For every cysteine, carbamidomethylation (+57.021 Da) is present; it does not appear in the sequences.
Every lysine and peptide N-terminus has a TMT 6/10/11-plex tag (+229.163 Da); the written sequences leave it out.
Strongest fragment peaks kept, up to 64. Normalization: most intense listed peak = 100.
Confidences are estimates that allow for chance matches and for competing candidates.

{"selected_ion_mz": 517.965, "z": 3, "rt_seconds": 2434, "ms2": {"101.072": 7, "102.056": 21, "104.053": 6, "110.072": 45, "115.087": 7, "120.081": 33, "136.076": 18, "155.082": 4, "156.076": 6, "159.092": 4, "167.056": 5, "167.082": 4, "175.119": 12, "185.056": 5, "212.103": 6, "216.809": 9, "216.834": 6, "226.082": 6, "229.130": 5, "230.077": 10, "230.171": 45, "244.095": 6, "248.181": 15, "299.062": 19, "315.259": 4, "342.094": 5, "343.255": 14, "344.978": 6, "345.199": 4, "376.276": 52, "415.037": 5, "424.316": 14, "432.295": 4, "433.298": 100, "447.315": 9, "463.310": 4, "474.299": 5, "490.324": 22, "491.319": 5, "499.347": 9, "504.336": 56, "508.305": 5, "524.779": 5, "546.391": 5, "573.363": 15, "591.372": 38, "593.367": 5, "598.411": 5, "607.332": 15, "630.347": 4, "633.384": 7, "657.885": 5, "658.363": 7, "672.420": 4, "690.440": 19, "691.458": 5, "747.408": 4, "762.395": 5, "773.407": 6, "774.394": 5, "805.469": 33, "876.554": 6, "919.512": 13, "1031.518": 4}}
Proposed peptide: LFTVDNEAGK, high, 99%
PTMs: only the fixed ones | Calculated mass: 1550.8710 Da | Share of listed intensity explained: 59% | Protein match: Alanine--tRNA ligase, cytoplasmic (Aars1, P50475) | Protein positions: 889-898 | Organism: Rattus norvegicus | Stretches of unproven order: none
Fragment matches: 376.276 is y1, 433.298 is y2, 504.336 is y3, 633.384 is y4, 343.255 is b1, 490.324 is b2, 591.372 is b3, 690.440 is b4, 805.469 is b5, 919.512 is b6, 573.363 is b3-H2O, 1031.518 is b7-NH3, 315.259 is a1, 226.082 is int(NE-H2O), 230.077 is int(DN), 244.095 is int(NE), 102.056 is imm(E), 120.081 is imm(F), 230.171 is whole tag

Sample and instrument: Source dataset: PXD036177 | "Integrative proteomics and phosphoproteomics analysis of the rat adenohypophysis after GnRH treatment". Sample source (organism): Rattus norvegicus. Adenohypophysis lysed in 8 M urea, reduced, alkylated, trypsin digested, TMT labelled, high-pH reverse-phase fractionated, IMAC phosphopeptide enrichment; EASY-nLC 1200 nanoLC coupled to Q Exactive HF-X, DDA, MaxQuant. Experimental condition: material: adenohypophysis; multiplexed conditions: negative control and GnRH (gonadorelin) treated. Proteins were cut into peptides with trypsin. The data were collected using HCD fragmentation.